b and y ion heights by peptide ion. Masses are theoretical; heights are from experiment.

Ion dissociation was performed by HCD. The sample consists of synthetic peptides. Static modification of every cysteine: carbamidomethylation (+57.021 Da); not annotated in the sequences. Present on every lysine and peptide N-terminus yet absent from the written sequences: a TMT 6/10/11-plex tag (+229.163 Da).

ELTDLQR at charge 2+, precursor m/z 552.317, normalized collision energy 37
175.119 (41) y1
303.178 (4) y2
359.213 (19) b1
416.262 (65) y3
472.297 (12) b2
531.289 (4) y4
573.345 (8) b3
632.336 (5) y5
688.371 (100) b4
745.420 (14) y6
801.456 (19) b5
929.514 (11) b6

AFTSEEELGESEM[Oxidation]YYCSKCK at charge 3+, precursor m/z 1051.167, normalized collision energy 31
301.207 (44) b1
376.276 (36) y1
447.286 (11) y3^2+
448.276 (34) b2
490.802 (17) y4^2+
536.306 (36) y2
549.323 (37) b3
570.817 (24) y5^2+
636.355 (11) b4
652.349 (32) y6^2+
733.880 (40) y7^2+
765.398 (42) b5
807.398 (29) y8^2+
871.919 (8) y9^2+
894.441 (38) b6
915.435 (52) y10^2+
979.957 (10) y11^2+
980.596 (25) y4
1008.467 (33) y12^2+
1023.483 (100) b7
1065.010 (29) y13^2+
1129.531 (21) y14^2+
1136.567 (57) b8
1140.627 (47) y5
1193.589 (21) b9
1194.052 (21) y15^2+
1302.089 (20) y17^2+
1303.690 (30) y6
1308.598 (12) b18^2+
1322.631 (53) b10
1352.613 (14) y18^2+
1426.147 (9) y19^2+
1466.754 (59) y7
1538.706 (17) b12

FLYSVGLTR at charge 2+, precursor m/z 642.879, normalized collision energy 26
175.119 (100) y1
377.239 (87) b1
490.323 (84) b2
632.373 (36) y6
653.386 (24) b3
740.418 (44) b4
795.436 (73) y7
839.486 (38) b5
896.508 (63) b6
908.520 (84) y8
1009.592 (72) b7
1110.640 (48) b8

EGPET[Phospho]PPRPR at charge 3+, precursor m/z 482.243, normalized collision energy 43
175.119 (28) y1
263.166 (17) y4^2+
272.172 (26) y2
311.693 (65) y5^2+
359.213 (27) b1
416.234 (100) b2
513.287 (7) b3
525.326 (24) y4
622.378 (11) y5
642.330 (27) b4

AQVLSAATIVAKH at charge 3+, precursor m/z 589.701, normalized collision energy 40
156.077 (83) y1
257.171 (12) y2^2+
292.690 (22) y3^2+
301.207 (16) b1
342.224 (24) y4^2+
398.766 (5) y5^2+
429.266 (54) b2
449.290 (3) y6^2+
513.335 (47) y2
520.327 (5) y8^2+
528.334 (100) b3
584.372 (71) y3
641.418 (53) b4
683.440 (51) y4
728.450 (47) b5
796.524 (11) y5
799.488 (33) b6
806.514 (2) b12^2+
870.525 (29) b7
897.572 (7) y6
968.609 (3) y7
971.572 (20) b8
1039.646 (1) y8
1084.656 (1) b9
1126.678 (1) y9
1183.725 (1) b10

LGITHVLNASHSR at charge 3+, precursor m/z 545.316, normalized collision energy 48
175.119 (45) y1
262.151 (15) y2
343.254 (32) b1
376.237 (10) b5^2+
399.210 (7) y3
400.276 (87) b2
486.242 (11) y4
513.360 (89) b3
557.279 (14) y5
614.407 (100) b4
671.322 (21) y6
751.466 (5) b5
784.406 (28) y7
883.474 (7) y8

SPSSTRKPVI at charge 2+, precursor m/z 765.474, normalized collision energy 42
231.170 (14) y2
317.202 (100) b1
423.238 (8) b6^2+
501.287 (10) b3
588.319 (9) b4
601.867 (12) b7^2+
607.377 (22) y9^2+
650.393 (6) b8^2+
685.481 (31) y4
689.367 (9) b5
699.927 (19) b9^2+
845.468 (32) b6
942.630 (5) y6
1116.694 (7) y8
1213.747 (62) y9

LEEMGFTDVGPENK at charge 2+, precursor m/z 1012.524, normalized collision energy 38
343.254 (100) b1
376.276 (81) y1
472.297 (92) b2
490.319 (68) y2
601.339 (96) b3
618.327 (3) y9^2+
619.361 (5) y3
716.414 (49) y4
732.380 (36) b4
773.435 (85) y5
789.401 (39) b5
872.504 (47) y6
936.470 (22) b6
987.531 (13) y7
1037.517 (10) b7
1088.578 (11) y8
1152.544 (69) b8
1235.647 (4) y9
1251.613 (13) b9
1292.668 (7) y10
1308.634 (8) b10
1423.709 (1) y11

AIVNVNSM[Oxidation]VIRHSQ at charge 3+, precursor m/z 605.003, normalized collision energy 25
234.108 (50) y2
627.403 (100) b4
790.451 (50) b12^2+

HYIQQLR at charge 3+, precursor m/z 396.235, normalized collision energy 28
175.119 (16) y1
184.118 (10) b1^2+
265.650 (25) b2^2+
272.664 (3) y4^2+
288.203 (11) y2
322.192 (9) b3^2+
329.206 (4) y5^2+
367.229 (100) b1
386.221 (11) b4^2+
416.262 (37) y3
450.250 (3) b5^2+
530.292 (76) b2
544.320 (97) y4
643.377 (12) b3
657.404 (14) y5
771.435 (2) b4
820.468 (2) y6